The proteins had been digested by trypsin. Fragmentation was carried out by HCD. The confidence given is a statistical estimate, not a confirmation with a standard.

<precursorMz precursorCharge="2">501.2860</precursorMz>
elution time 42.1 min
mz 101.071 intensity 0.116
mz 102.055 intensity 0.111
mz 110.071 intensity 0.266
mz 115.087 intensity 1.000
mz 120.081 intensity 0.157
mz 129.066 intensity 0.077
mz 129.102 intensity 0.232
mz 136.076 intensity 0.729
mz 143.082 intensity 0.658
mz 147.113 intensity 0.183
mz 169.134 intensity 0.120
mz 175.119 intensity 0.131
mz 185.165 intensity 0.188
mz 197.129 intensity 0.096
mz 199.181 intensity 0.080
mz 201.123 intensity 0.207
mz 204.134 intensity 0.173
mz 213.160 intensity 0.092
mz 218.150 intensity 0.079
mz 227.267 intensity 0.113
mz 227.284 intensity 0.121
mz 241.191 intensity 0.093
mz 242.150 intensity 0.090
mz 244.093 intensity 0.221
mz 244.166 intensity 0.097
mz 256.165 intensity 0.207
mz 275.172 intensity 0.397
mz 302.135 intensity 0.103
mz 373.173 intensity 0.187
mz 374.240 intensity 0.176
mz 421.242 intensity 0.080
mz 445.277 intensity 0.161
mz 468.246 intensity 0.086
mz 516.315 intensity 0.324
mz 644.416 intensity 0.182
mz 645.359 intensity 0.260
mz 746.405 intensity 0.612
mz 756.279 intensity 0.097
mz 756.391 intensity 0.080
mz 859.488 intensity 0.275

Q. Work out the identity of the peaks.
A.
mz,ion
147.113,y1 +K
204.134,y2 +G
275.172,y3 +A
374.240,y4 +V
445.277,y5 +A
516.315,y6 +A
645.359,y7 +E
746.405,y8 +T
859.488,y9 +L
143.082,b1 +[+43.0058]-V
256.165,b2 +L
129.102,y1-H2O
421.242,y9-H2O(2+)
468.246,b4-H2O
115.087,a1
101.071,int AG-CO
129.066,int AG
242.150,int AAV
302.135,int TEA
373.173,int TEAA
102.055,Imm-E

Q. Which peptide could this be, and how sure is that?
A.
1. [+43.0058]-VLTEAAVAGK (90%)

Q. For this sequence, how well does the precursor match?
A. Expected m/z 501.2849; deviation +2.1 ppm.

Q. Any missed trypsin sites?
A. None.

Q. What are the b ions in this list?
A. b1 and b2.